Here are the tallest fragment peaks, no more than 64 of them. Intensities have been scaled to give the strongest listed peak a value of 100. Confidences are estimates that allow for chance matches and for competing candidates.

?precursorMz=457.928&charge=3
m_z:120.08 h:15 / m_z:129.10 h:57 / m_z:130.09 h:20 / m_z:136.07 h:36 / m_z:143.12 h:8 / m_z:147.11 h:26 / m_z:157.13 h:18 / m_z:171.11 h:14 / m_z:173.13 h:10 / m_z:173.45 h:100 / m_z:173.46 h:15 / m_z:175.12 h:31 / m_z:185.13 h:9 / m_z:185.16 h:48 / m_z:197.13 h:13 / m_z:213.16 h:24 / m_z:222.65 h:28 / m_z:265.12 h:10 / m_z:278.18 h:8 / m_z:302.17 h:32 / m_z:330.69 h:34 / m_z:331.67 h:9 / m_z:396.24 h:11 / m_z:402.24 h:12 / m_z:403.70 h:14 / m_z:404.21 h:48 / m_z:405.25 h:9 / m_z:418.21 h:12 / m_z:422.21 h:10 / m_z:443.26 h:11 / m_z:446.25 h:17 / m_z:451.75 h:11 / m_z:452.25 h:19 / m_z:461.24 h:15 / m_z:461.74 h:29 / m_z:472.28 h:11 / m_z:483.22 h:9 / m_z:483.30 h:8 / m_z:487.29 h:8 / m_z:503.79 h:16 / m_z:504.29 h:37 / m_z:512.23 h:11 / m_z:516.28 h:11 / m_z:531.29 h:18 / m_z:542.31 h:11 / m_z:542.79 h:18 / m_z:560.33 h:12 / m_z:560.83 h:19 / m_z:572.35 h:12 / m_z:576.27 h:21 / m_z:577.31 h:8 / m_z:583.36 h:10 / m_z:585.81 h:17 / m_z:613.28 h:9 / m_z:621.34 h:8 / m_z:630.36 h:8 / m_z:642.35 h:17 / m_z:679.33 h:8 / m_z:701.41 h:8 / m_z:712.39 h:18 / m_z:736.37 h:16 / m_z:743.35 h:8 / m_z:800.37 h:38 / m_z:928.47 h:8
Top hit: ALRELETDRLR (prob. 99%)
Modified residues: none | Share of listed intensity explained: 21% | Backbone bonds with an ion: 8 of 10 | Source protein: Histidinol-phosphate aminotransferase (hisC, A0ABV1DFH5) | Protein positions: 44-54 | Residues whose order the peaks leave open: A1-L2, T7-D8
Peak assignments:
a2: 157.13
y1: 175.12
b2: 185.13
y3(2+): 222.65
y5(2+): 330.69
y7(2+): 451.75
prec-NH3(3+): 452.25
y8(2+): 516.28
b9(2+): 542.79
b5: 583.36
y9-NH3(2+): 585.81
y10-NH3(2+): 642.35
b6: 712.39
b8: 928.47

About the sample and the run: Recorded for this sample: material: cell lysate; treatment: vehicle (DMSO); time: 4 h. The digesting enzyme was trypsin. Data were collected on Orbitrap Fusion.